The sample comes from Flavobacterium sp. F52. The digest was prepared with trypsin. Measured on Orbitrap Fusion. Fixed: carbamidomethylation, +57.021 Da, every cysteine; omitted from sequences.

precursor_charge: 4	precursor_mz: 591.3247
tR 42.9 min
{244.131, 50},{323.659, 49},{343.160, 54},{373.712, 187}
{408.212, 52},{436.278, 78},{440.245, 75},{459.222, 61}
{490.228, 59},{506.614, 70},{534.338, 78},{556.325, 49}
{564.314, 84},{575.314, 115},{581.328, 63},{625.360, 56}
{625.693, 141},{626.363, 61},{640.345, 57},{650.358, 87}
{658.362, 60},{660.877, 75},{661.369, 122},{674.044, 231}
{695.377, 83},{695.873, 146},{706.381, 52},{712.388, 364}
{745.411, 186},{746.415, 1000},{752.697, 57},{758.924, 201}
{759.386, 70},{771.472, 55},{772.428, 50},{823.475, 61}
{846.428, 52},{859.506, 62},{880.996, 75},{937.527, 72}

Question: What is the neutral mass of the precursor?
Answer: Mass (neutral) 2361.270 Da, computed as (m/z − 1.00728) × 4.

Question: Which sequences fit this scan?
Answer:
1. GAVDFLDKPVAFDKIPDVFLR (0.99)

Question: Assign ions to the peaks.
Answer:
343.16,b_4+
373.71,y_6++
459.22,PDVF internal
490.23,b_5+
534.34,y_4+
674.04,y_17+++
712.39,y_18+++
745.41,y_19+++
746.42,y_6+
758.92,y_13++
846.43,b_8+
859.51,y_7+

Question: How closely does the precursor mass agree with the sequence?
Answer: Since the calculated m/z is 591.3256, the error works out to -1.5 ppm.

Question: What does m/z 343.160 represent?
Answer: The peak at m/z 343.160 belongs to b_4+, i.e. the first 4 residues (GAVD), charge 1+.

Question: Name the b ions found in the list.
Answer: b4, b5 and b8.